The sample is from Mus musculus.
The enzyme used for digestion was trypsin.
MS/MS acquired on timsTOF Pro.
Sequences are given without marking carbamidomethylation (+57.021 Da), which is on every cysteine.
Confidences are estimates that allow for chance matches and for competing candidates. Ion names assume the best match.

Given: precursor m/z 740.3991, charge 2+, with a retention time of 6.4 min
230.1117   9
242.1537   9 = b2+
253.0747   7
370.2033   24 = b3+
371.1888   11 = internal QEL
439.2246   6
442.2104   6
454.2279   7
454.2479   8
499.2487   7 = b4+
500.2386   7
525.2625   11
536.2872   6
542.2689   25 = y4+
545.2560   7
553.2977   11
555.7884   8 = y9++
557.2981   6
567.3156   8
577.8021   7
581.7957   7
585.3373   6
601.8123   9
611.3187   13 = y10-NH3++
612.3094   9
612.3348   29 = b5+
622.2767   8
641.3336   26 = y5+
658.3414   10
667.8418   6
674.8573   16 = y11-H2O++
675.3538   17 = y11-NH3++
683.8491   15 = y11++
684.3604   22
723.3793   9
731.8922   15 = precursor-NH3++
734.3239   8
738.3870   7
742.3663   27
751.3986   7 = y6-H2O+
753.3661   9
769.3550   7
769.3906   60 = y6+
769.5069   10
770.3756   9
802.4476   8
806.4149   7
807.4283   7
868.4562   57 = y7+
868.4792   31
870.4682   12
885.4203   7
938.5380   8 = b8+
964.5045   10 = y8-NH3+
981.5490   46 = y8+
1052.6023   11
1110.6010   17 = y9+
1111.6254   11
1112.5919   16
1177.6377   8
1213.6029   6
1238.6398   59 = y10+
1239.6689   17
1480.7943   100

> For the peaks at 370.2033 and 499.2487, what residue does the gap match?
The gap comes to 129.0454. The residue that fits is glutamate (E), residue mass 129.0426.

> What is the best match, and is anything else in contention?
LQQELVQVTHER
Probability: 0.99

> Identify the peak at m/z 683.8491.
m/z 683.8491 is labelled y11++, which refers to the last 11 residues (QQELVQVTHER), charge 2+.